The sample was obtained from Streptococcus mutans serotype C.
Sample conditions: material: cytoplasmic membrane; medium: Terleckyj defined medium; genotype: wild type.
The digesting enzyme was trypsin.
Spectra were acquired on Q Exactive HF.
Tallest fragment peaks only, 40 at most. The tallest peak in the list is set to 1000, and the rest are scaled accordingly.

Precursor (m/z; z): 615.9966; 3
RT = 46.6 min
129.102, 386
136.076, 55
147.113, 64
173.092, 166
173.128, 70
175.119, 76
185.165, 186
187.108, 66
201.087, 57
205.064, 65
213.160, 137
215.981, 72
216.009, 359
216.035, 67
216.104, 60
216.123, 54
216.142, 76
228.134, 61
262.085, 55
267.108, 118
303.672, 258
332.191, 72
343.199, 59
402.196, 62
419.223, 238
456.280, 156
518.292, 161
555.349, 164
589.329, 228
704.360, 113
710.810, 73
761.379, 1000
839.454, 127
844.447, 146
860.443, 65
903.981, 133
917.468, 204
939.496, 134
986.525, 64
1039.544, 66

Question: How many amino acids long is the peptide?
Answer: It contains 18 residues.

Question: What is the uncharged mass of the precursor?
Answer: First m/z − 1.00728, then × 3: 1844.968 Da.

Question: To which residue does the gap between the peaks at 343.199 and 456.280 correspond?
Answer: The step is 113.081; leucine or isoleucine (L/I) has residue mass 113.084 and matches it.

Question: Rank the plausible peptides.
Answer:
* VDKIVLNM(+15.99)GVGDAVSNAK, very strong, 99%

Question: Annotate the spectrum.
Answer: y8+ (761.379), y1-H2O+ (129.102), y4+ (419.223), y6+ (589.329), y10+ (917.468), int. IV-CO (185.165), b5+ (555.349), y5+ (518.292), b4+ (456.280), int. IV (213.160), y7+ (704.360), y3+ (332.191), a2+ (187.108), int. M(+15.99)G (205.064), y9+ (860.443), y1+ (147.113), b9+ (986.525), y4-NH3+ (402.196), int. LN (228.134), b3+ (343.199), int. NM(+15.99) (262.085)

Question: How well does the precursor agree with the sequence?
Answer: The m/z should be 615.9961 in theory, so the error is +0.7 ppm.